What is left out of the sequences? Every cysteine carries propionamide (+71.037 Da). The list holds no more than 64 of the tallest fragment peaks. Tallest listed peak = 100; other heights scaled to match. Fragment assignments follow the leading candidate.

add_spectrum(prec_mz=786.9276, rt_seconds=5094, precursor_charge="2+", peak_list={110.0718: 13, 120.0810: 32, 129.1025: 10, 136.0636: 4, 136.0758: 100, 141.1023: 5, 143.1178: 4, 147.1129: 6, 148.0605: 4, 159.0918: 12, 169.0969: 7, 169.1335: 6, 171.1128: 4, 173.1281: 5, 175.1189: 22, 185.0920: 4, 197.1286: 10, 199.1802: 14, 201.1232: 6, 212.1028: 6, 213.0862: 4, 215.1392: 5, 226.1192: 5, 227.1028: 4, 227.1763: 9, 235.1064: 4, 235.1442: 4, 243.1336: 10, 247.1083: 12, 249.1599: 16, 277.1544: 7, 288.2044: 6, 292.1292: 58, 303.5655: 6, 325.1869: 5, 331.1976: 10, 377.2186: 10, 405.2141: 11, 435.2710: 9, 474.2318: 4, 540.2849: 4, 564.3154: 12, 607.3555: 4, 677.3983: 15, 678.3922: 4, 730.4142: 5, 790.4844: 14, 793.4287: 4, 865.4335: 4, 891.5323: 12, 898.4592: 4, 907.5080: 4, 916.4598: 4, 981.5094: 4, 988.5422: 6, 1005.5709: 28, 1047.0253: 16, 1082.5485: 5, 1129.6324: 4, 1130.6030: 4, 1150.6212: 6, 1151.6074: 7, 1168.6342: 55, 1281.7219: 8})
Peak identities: 136.0758 (imm(Y)), 292.1292 (b3), 1168.6342 (y9), 120.0810 (imm(F)), 1005.5709 (y8), 175.1189 (y1), 249.1599 (internal YI-CO), 677.3983 (y5), 790.4844 (y6), 199.1802 (internal LI-CO), 564.3154 (y4), 891.5323 (y7), 405.2141 (b4), 377.2186 (a4), 197.1286 (internal TL-H2O), 243.1336 (internal IE), 227.1763 (internal LI), 435.2710 (y3), 1281.7219 (y10), 1151.6074 (y9-NH3), 277.1544 (internal YI), 988.5422 (y8-NH3), 1150.6212 (y9-H2O), 288.2044 (y2), 215.1392 (internal TL), 235.1064 (internal AY)
Proposed sequence: GAYIYNTLIEFIR
Match probability: 99%
Modifications: none
Molecular formula: C75H113N17O20
Share of listed intensity explained: 69%
Bonds covered: 10 of 12
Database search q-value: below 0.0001
Species: Bos taurus
Neutral mass: 1571.841 Da
Stretches of unproven order: G1-Y3

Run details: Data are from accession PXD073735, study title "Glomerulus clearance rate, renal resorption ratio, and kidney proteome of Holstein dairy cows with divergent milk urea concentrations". Source organism: Bos taurus. Conditions of this sample: strain: German Holstein; material: kidney cortex and medulla; medium: total mixed ration, 15% crude protein. Digestion of the proteins employed trypsin. MS used: Q Exactive HF.